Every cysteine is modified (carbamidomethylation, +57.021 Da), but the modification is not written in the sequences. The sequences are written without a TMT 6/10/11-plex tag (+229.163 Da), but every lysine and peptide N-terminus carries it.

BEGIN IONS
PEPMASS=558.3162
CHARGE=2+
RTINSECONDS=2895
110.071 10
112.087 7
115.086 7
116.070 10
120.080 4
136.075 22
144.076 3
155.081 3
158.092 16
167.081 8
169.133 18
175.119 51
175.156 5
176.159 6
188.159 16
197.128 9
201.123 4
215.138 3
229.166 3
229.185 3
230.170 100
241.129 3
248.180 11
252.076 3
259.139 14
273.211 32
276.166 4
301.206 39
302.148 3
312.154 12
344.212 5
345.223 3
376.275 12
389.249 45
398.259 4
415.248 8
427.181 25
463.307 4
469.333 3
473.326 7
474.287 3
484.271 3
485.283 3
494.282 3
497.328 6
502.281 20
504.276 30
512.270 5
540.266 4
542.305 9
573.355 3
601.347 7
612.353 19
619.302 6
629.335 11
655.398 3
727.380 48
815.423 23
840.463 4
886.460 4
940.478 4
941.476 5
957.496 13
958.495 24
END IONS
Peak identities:
y1 +R	175.119
y2 +T	276.166
y3 +L	389.249
y4 +D	504.276
y5 +D	619.302
y7 +PV	815.423
b1 +A	301.206
b2 +P	398.259
b3 +V	497.328
b4 +D	612.353
b5 +D	727.380
b6 +L	840.463
y1-NH3	158.092
y2-NH3	259.139
a1	273.211
a3	469.333
int. PV-CO	169.133
int. PV	197.128
int. LT	215.138
int. PVD	312.154
int. PVDD	427.181
int. PVDDL	540.266
imm R-NH3	112.087
intact tag	230.170
Assignment: APVDDLTR, firm
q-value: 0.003
Protein: Zinc finger CCCH-type antiviral protein 1 (ZC3HAV1, Q7Z2W4)
Residues: 288-295
Species: Homo sapiens
Measured neutral mass: 1114.618 Da
Termini: one end was not made by the enzyme
Residues the ladder does not order: none

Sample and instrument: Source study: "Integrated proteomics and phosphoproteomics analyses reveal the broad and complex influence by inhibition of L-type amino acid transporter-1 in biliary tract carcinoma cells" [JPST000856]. Taxon: Homo sapiens. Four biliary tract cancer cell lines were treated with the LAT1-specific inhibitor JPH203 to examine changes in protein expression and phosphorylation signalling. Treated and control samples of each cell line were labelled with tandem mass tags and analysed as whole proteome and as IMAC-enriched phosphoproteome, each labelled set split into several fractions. Protein cleavage by trypsin. The mass spectrometer used for acquisition was Q Exactive.